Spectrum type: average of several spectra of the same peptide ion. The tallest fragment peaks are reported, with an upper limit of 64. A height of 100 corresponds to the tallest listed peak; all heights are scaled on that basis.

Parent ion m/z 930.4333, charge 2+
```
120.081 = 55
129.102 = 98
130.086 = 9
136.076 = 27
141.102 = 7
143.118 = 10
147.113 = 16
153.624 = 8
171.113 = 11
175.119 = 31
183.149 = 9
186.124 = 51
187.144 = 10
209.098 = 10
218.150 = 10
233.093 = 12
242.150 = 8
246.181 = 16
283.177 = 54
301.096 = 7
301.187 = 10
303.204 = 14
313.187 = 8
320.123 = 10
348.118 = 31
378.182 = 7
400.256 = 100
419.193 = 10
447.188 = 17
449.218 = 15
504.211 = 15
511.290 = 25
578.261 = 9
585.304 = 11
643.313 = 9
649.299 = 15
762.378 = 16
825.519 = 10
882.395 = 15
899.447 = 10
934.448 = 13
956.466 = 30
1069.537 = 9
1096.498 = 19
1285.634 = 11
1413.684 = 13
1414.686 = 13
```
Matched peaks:
ion	m/z
Imm-F	120.081
y1-H2O	129.102
y1-NH3	130.086
y1	147.113
y2	218.150
b2	233.093
a3	320.123
b3	348.118
y3	378.182
a4	419.193
b4	447.188
y4	449.218
b5	504.211
y5	578.261
y12²⁺	643.313
y6	649.299
y7	762.378
y8	899.447
y9	956.466
y10	1069.537
y12	1285.634
y14	1413.684
y14 iso1	1414.686
Match: [Formyl]-FGDVGADTLGHIAEAC[Carbamidomethyl]AK - 99%
Monoisotopic mass: 1858.8520 Da
Intensity explained: 48%
Protein match: Phosphopentomutase (deoB, P0A6K6)
Taxon: Escherichia coli

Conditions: This sample is of Escherichia coli origin. The experiment used HCD for fragmentation.